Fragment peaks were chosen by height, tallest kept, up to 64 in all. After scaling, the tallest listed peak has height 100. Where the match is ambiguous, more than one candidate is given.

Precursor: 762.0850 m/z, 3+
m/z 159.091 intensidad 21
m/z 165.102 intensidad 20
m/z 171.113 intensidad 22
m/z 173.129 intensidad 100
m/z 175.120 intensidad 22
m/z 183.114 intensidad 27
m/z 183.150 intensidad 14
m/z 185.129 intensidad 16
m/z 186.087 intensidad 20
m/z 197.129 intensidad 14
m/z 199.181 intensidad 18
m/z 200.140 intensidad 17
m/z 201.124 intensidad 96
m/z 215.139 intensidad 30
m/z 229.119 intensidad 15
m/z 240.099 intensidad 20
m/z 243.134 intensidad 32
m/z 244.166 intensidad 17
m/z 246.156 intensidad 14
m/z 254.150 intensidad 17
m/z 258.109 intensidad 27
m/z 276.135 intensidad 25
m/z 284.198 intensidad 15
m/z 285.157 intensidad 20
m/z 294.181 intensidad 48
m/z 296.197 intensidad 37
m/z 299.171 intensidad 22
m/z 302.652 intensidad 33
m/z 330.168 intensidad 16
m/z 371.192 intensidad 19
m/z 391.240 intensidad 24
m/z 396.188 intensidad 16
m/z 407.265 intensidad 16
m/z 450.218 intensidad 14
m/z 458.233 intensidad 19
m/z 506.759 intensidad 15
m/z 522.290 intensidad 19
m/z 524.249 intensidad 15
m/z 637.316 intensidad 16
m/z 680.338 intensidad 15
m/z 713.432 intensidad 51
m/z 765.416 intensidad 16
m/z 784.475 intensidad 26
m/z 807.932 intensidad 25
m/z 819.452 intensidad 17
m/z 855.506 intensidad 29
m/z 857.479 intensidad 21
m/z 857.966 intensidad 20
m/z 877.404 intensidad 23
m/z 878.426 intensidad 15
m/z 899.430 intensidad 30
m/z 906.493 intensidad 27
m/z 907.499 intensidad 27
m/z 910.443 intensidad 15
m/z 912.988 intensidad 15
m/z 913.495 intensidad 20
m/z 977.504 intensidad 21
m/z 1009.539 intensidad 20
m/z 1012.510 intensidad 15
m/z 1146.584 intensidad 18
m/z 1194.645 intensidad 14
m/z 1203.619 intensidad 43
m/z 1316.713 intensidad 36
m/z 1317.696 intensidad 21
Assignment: ISLEQVNAIIGHMIKDDIFK
How sure: 99%
Modified residues: none | Share of listed intensity explained: 44% | Bonds covered: 12 of 19 | Protein match: COP9 signalosome complex subunit 5 (EmuJ_000831400, A0A068Y7G0) | Position in protein: 331-350 | Residues the ladder does not order: I1-S2, L3-Q5, N7-I9, M13-I14, F19-K20
Fragment annotation: 294.181 (y2) | 407.265 (y3) | 522.290 (y4) | 637.316 (y5) | 765.416 (y6) | 1009.539 (y8) | 1146.584 (y9) | 1203.619 (y10) | 1316.713 (y11) | 807.932 (y14^2) | 857.479 (y15^2) | 201.124 (b2) | 912.988 (y16-NH3^2) | 977.504 (y17-NH3^2) | 183.114 (b2-H2O) | 296.197 (b3-H2O) | 173.129 (a2) | 284.198 (IIG internal) | 285.157 (VNA internal) | 299.171 (NAI internal) | 330.168 (SLE internal) | 371.192 (LEQ internal) | 913.495 (y16-NH3^2 isotope)

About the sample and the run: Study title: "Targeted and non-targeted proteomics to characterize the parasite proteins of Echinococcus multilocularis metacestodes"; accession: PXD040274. The material is from Echinococcus multilocularis. The sample: material: metacestode vesicle tissue; method: nanoLC C18, Q Exactive, data-dependent label-free. The peptides result from digestion with trypsin. Note that fragmentation was by HCD.